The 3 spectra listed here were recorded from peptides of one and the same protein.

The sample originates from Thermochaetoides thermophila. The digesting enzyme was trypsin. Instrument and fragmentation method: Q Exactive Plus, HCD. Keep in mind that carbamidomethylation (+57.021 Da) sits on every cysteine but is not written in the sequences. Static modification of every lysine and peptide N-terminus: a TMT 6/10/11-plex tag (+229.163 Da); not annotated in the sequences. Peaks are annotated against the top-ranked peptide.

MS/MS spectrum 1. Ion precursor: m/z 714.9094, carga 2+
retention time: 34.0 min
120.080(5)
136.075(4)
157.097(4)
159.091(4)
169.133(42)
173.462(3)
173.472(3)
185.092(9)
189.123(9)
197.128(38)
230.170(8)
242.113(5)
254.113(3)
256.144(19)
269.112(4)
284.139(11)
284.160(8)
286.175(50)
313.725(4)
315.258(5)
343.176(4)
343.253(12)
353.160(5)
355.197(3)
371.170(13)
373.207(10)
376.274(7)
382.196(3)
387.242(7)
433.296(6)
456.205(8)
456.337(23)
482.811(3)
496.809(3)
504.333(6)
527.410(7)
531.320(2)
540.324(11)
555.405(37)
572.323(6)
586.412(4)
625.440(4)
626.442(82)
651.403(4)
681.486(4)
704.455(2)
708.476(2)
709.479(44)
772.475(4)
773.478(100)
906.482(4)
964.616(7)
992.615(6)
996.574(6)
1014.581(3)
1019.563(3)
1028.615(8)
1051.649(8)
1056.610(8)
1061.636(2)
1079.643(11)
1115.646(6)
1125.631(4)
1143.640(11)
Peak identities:
- 189.123: y2+
- 286.175: y3+
- 373.207: y4+
- 343.253: b1+
- 456.337: b2+
- 555.405: b3+
- 626.442: b4+
- 773.478: b5+
- 1056.610: b7+
- 1143.640: b8+
- 355.197: y4-H2O+
- 709.479: b5-CH4SO+
- 992.615: b7-CH4SO+
- 1079.643: b8-CH4SO+
- 1125.631: b8-H2O+
- 315.258: a1+
- 527.410: a3+
- 1028.615: a7+
- 1115.646: a8+
- 157.097: int SP-CO
- 169.133: int PV-CO
- 185.092: int SP
- 197.128: int PV
- 256.144: int PW-CO
- 284.139: int PW
- 284.160: int SPV
- 353.160: int PWS-H2O
- 371.170: int PWS
- 159.091: W immonium
- 230.170: tag ion
Matches: {"ILVAM(+15.99)PWSPVA": "near certain"}

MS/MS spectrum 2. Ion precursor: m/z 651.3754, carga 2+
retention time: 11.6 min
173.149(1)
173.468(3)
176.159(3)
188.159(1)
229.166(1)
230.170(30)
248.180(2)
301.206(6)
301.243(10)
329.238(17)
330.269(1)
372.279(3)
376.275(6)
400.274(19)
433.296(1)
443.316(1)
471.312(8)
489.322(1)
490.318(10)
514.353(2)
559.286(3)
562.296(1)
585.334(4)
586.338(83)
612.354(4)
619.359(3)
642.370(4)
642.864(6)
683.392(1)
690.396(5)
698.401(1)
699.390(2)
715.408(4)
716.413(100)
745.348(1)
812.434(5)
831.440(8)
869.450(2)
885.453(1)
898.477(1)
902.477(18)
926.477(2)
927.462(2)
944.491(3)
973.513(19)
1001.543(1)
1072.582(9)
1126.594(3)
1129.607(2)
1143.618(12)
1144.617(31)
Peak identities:
- 376.275: y1+
- 490.318: y2+
- 619.359: y3+
- 716.413: y4+
- 831.440: y5+
- 902.477: y6+
- 973.513: y7+
- 329.238: b1+
- 400.274: b2+
- 471.312: b3+
- 586.338: b4+
- 683.392: b5+
- 812.434: b6+
- 926.477: b7+
- 698.401: y4-H2O+
- 699.390: y4-NH3+
- 885.453: y6-NH3+
- 301.243: a1+
- 372.279: a2+
- 443.316: a3+
- 898.477: a7+
- 642.370: precursor-H2O++
- 642.864: precursor-NH3++
- 230.170: tag ion
Matches: {"VAADPENK": "near certain"}

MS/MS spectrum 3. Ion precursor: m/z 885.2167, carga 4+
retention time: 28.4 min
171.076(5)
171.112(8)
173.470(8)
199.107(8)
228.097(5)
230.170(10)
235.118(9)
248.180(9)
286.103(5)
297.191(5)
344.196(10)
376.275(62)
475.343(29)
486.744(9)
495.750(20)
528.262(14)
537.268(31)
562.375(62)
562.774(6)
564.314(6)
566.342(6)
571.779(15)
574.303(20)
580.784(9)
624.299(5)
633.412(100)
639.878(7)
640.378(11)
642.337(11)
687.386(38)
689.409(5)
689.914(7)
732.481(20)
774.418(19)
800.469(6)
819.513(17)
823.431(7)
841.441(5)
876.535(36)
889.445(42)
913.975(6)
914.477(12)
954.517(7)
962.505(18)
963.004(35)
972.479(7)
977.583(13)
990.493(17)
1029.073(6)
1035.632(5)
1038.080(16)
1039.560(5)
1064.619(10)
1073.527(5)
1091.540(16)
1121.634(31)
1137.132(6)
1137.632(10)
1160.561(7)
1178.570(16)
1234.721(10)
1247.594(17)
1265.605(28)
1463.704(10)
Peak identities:
- 376.275: y1+
- 475.343: y2+
- 562.375: y3+
- 633.412: y4+
- 732.481: y5+
- 819.513: y6+
- 876.535: y7+
- 977.583: y8+
- 1064.619: y9+
- 1121.634: y10+
- 1234.721: y11+
- 1038.080: y21++
- 1137.132: y23++
- 574.303: b4+
- 687.386: b5+
- 774.418: b6+
- 889.445: b7+
- 990.493: b8+
- 1091.540: b9+
- 1178.570: b10+
- 1265.605: b11+
- 1463.704: b13+
- 1029.073: y21-H2O++
- 972.479: b8-H2O+
- 1073.527: b9-H2O+
- 1160.561: b10-H2O+
- 1247.594: b11-H2O+
- 171.112: int GL
- 199.107: int PT
- 230.170: tag ion
- 1137.632: y23++ M+1
Matches: {"EASGLSDTTSSPTPGGLGSLSTALGSTGSVASVK": "near certain"}

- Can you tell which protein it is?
  NIPSNAP domain-containing protein (CTHT_0010700, G0S0N9, Chaetomium thermophilum).

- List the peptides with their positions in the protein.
  EASGLSDTTSSPTPGGLGSLSTALGSTGSVASVK (70-103), VAADPENK (170-177), ILVAMPWSPVA (345-355).

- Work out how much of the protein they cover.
  15% coverage, from 53 of 355 residues.